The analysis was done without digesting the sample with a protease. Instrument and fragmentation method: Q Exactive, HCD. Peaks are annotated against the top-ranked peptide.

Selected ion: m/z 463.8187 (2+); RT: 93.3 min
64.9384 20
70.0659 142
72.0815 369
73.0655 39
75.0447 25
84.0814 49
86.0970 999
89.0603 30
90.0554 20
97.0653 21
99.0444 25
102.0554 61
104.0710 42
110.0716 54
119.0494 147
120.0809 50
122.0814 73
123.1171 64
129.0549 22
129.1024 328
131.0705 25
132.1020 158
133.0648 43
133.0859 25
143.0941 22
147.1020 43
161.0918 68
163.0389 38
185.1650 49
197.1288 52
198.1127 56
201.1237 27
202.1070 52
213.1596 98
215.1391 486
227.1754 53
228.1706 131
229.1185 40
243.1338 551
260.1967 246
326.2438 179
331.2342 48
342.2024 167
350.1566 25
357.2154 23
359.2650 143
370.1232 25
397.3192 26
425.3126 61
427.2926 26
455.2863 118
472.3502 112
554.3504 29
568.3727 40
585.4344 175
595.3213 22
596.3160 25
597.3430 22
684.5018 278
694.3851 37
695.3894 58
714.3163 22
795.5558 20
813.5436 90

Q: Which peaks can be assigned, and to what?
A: y1 +L (132.1020), y2 +K (260.1967), y3 +V (359.2650), y4 +I (472.3502), y5 +L (585.4344), y6 +V (684.5018), y7 +E (813.5436), b2 +LE (243.1338), b3 +V (342.2024), b4 +L (455.2863), b5 +I (568.3727), a2 (215.1391), a4 (427.2926), VL-CO internal (185.1650), EV-CO internal (201.1237), VL internal (213.1596), LI internal (227.1754), VK internal (228.1706), EV internal (229.1185), VLI internal (326.2438), VLIV internal (425.3126), Imm-V (72.0815), Imm-K-NH3 (84.0814), Imm-L/I (86.0970), Imm-E (102.0554)

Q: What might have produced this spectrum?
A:
#1 LEVLIVKL [99%]